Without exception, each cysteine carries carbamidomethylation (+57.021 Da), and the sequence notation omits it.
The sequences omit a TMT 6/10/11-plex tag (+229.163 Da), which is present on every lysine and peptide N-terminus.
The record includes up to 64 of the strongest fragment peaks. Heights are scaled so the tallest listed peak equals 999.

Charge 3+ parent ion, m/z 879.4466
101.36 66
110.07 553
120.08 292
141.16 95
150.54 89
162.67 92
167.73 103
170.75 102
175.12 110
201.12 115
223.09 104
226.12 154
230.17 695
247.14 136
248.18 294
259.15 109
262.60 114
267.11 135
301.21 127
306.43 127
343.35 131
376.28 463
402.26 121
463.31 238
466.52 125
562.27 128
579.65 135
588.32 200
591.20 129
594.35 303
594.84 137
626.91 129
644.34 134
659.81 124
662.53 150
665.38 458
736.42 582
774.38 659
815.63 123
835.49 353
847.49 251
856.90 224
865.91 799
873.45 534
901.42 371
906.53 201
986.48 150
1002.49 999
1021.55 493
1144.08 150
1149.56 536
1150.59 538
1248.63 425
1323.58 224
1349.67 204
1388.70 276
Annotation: [(376.28, "y1 +K"), (463.31, "y2 +S"), (594.35, "y3 +M"), (665.38, "y4 +A"), (736.42, "y5 +A"), (835.49, "y6 +V"), (906.53, "y7 +A"), (1021.55, "y8 +D"), (1150.59, "y9 +E"), (644.34, "y10^2+ +H"), (1388.70, "y11 +T"), (301.21, "b1 +A"), (402.26, "b2 +T"), (588.32, "b4 +GE"), (774.38, "b6 +AD"), (873.45, "b7 +V"), (1002.49, "b8 +E"), (1149.56, "b9 +F"), (1248.63, "b10 +V"), (1349.67, "b11 +T"), (865.91, "b14^2+ +HED"), (901.42, "b15^2+ +A"), (986.48, "b17^2+ +VA"), (856.90, "b14-H2O^2+"), (247.14, "internal FV"), (267.11, "internal HE"), (110.07, "Imm-H"), (120.08, "Imm-F"), (230.17, "whole tag")]
Possible peptides:
1) ATGEADVEFVTHEDAVAAMSK 99%
Modified residues: only the fixed ones
Formula: C108[13C]8H184N26[15N]2O39S
Calculated monoisotopic mass: 2635.3205 Da
Bond coverage: 18 of 20
Taxon: Felis catus
Precursor neutral mass: 2635.318 Da
Stretches of unproven order: G3-E4, A5-D6

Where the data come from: Taxonomy: Felis catus. Experimental condition: material: kidney medulla. Enzyme: trypsin. Instrument: Orbitrap Fusion Lumos.